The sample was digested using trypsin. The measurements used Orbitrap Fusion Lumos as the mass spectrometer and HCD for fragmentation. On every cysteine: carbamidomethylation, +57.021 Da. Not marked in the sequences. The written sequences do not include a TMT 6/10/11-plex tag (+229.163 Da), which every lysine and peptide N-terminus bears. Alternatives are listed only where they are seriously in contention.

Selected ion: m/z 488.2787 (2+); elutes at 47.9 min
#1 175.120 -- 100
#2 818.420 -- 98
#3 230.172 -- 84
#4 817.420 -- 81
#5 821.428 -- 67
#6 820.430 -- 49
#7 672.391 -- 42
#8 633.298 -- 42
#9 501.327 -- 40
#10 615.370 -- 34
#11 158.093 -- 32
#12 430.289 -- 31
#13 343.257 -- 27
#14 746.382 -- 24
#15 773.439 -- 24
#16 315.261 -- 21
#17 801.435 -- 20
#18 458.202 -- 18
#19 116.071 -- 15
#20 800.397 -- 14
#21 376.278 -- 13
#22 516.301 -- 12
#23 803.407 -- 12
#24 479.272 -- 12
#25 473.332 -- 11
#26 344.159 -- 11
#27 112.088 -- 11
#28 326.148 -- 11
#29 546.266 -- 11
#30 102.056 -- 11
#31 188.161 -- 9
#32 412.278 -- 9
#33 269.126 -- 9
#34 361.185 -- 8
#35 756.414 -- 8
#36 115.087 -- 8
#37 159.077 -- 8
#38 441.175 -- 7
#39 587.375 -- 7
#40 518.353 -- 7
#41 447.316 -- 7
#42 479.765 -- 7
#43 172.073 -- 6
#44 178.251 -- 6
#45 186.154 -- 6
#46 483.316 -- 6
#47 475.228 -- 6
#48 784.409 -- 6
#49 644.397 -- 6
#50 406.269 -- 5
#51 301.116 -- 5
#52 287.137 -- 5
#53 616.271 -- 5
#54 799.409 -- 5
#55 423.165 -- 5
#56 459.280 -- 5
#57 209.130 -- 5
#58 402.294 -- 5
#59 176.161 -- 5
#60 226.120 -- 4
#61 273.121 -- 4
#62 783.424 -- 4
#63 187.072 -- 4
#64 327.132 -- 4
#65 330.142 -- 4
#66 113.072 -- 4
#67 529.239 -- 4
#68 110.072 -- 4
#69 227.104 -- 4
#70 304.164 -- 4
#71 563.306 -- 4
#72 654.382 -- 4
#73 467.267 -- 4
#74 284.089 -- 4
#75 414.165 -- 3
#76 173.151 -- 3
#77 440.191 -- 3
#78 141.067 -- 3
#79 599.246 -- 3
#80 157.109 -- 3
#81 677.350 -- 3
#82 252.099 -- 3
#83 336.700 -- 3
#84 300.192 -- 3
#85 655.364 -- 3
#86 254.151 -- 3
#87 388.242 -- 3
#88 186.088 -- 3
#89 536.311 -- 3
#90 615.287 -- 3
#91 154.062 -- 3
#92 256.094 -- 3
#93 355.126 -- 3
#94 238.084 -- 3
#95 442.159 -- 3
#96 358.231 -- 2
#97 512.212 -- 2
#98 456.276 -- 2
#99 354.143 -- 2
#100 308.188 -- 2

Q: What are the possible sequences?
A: LSANGER (99%)

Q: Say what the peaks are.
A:
immonium E: 102.06
immonium R-NH3: 112.09
int(SA-H2O): 141.07
y1-H2O: 157.11
y1-NH3: 158.09
int(SA): 159.08
int(NG): 172.07
y1: 175.12
int(AN): 186.09
int(GE): 187.07
whole tag: 230.17
int(SAN): 273.12
y2-NH3: 287.14
int(NGE): 301.12
y2: 304.16
a1: 315.26
int(SANG): 330.14
b1: 343.26
y3-NH3: 344.16
y3: 361.19
a2: 402.29
b2-H2O: 412.28
b2: 430.29
y4-NH3: 458.20
a3: 473.33
y4: 475.23
prec-H2O++: 479.27
prec-NH3++: 479.77
b3-H2O: 483.32
b3: 501.33
y5-NH3: 529.24
y5: 546.27
a4: 587.38
y6-H2O: 615.29
b4: 615.37
y6-NH3: 616.27
y6: 633.30
a5: 644.40
b5-H2O: 654.38
b5-NH3: 655.36
b5: 672.39
a6: 773.44
b6-H2O: 783.42
b6-NH3: 784.41
b6: 801.44